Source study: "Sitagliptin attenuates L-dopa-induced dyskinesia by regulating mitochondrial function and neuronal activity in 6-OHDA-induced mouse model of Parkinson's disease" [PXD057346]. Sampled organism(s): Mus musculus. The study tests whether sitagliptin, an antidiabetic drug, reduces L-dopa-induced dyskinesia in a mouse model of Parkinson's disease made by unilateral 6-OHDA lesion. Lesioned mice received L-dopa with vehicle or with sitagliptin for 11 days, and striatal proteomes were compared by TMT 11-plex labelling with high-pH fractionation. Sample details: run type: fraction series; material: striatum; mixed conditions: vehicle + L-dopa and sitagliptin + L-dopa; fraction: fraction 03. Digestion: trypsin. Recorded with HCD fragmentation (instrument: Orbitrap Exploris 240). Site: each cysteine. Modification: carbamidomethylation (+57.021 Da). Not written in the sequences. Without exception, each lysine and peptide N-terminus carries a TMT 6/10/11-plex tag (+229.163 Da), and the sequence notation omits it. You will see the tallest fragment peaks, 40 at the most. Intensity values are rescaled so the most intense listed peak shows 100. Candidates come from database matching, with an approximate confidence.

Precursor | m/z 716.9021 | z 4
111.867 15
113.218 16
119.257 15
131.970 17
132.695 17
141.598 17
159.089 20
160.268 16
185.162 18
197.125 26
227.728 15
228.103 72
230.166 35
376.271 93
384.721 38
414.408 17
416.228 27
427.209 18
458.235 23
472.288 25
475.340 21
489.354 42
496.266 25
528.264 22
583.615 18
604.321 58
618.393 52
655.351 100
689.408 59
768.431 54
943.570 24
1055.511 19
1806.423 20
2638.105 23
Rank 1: ADPAALM[+15.9949]ASLQLLPSPTPNLEIK
Conf.: 90%
Modifications: oxidation on M7
Elemental formula: C123[13C]8H220N28[15N]2O38S
Theoretical neutral mass: 2863.6135 Da
Source protein: Retinal dehydrogenase 2 (Aldh1a2, Q62148)
Protein's organism: Mus musculus
Order taken from the database: A1-D2, P3-A5, M7-L20
Interpreted peaks: [(230.166, "cleaved tag"), (376.271, "y1"), (416.228, "b2"), (489.354, "y2"), (618.393, "y3"), (655.351, "b5"), (768.431, "b6")]